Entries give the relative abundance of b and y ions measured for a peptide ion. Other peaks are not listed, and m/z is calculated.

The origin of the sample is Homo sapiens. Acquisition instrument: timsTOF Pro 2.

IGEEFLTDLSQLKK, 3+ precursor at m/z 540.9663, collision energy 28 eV
275.208(75) y2
576.266(59) b5
596.850(78) y10^2
603.382(36) y5
661.372(100) y11^2
716.466(42) y6
831.493(16) y7
932.541(33) y8
1045.625(36) y9

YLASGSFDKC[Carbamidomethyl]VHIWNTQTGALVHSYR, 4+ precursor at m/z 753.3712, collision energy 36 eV
277.155(100) b2
348.192(41) b3
425.214(16) y3
562.273(19) y4
661.342(50) y5
683.316(64) b12^2
766.884(64) y13^2
845.463(60) y7
902.484(14) y8
940.443(30) b16^2
1003.532(34) y9
1228.567(71) b11
1232.638(16) y11
1346.681(16) y12
1664.789(34) b14

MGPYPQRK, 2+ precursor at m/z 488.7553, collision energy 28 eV
286.122(22) b3
431.272(45) y3
528.325(100) y4
691.389(10) y5
788.441(10) y6
845.463(27) y7

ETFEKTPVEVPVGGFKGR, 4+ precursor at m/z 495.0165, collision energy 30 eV
311.177(14) y6^2
360.235(68) y3
360.711(100) y7^2
409.238(85) y8^2
458.772(28) y9^2
507.304(15) y4
564.325(14) y5
621.347(90) y6
621.354(59) y12^2
720.415(73) y7
800.446(28) y15^2
817.468(46) y8
1045.579(15) y10

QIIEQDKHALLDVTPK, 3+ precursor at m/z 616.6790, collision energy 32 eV
242.150(91) b2
244.166(39) y2
336.700(41) y6^2
345.213(86) y3
355.234(72) b3
444.282(44) y4
484.277(39) b4
497.290(31) y9^2
559.309(53) y5
561.338(50) y10^2
612.335(28) b5
618.851(38) y11^2
672.393(21) y6
682.880(37) y12^2
727.362(37) b6
747.402(66) y13^2
785.477(60) y7
803.944(100) y14^2
855.457(37) b7
856.514(51) y8
993.573(11) y9
1121.668(10) y10
1364.753(23) y12

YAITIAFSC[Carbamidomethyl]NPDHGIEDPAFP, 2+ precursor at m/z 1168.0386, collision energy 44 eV
431.229(100) y4
449.239(52) b4
546.256(14) y5
562.324(54) b5
867.461(68) b8